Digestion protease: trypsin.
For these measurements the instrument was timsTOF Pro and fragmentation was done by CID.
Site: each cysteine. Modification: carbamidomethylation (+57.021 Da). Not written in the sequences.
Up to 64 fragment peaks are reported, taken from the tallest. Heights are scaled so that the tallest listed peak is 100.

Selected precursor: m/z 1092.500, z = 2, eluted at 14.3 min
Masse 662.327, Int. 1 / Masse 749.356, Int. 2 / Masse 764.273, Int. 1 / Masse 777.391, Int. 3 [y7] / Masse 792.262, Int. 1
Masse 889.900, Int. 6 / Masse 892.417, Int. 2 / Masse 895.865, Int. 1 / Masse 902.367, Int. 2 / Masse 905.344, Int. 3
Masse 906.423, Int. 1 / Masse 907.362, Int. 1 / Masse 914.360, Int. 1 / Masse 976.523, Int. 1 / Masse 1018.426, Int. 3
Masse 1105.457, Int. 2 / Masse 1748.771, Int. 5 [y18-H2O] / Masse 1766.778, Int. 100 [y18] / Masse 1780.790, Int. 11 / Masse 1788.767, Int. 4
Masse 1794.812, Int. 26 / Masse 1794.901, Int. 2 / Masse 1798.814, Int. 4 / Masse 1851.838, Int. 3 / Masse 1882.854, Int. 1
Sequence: GNVFSGTSGRNESGGTAFDPAR, probability 0.60; or anything else, probability 0.40
Observed mass: 2182.985 Da